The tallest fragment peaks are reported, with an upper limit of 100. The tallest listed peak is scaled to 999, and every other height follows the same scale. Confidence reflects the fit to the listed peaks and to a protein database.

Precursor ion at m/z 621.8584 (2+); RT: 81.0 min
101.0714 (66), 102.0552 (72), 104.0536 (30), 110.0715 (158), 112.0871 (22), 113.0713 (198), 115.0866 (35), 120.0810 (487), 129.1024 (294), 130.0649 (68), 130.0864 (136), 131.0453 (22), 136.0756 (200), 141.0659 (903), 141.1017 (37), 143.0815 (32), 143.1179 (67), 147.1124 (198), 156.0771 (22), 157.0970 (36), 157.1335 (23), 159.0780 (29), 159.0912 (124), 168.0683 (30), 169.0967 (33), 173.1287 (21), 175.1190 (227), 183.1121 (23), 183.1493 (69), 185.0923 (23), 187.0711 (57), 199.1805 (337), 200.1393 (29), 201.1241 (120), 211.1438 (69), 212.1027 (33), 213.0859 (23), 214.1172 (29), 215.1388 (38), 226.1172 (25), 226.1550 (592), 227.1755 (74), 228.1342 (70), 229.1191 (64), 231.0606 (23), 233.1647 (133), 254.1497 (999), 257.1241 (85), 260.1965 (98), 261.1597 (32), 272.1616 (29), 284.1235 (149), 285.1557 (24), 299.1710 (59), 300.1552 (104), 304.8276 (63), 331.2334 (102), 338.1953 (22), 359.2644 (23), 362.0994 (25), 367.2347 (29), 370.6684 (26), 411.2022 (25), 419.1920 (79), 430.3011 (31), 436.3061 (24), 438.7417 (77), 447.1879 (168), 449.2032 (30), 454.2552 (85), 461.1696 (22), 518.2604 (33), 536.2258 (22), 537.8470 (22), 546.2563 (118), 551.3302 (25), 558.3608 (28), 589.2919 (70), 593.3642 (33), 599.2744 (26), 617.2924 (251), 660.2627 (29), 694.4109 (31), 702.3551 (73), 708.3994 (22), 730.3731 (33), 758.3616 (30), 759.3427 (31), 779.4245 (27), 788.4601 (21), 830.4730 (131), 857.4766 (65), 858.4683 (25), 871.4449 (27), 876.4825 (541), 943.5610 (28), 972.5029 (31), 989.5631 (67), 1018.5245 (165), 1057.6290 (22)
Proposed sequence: (+43.01)-PIIPADYVAIK
Assignment confidence: 0.99
PTMs: carbamylation on the N-terminus; Monoisotopic mass: 1241.7020 Da; Intensity explained: 61%; Organism: Homo sapiens
Marked peaks: [(113.0713, "a1"), (129.1024, "y1-H2O"), (130.0864, "y1-NH3"), (136.0756, "Imm-Y"), (141.0659, "b1"), (141.1017, "internal PA-CO"), (147.1124, "y1"), (159.0780, "internal AD-CO"), (169.0967, "internal PA"), (183.1493, "internal IP-CO"), (187.0711, "internal AD"), (199.1805, "internal II-CO"), (211.1438, "internal IP"), (226.1550, "a2"), (227.1755, "internal II"), (254.1497, "b2"), (260.1965, "y2"), (284.1235, "internal PAD"), (331.2334, "y3"), (367.2347, "b3"), (430.3011, "y4"), (438.7417, "y8^2"), (447.1879, "internal PADY"), (449.2032, "internal ADYV"), (546.2563, "internal PADYV"), (593.3642, "y5"), (617.2924, "internal PADYVA"), (708.3994, "y6"), (779.4245, "y7"), (858.4683, "y8-H2O"), (876.4825, "y8"), (989.5631, "y9")]

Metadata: Derived from Homo sapiens. Conditions of this sample: material: liver tissue; method: LC-MS/MS, Q Exactive HF. MS2 fragmentation method: HCD.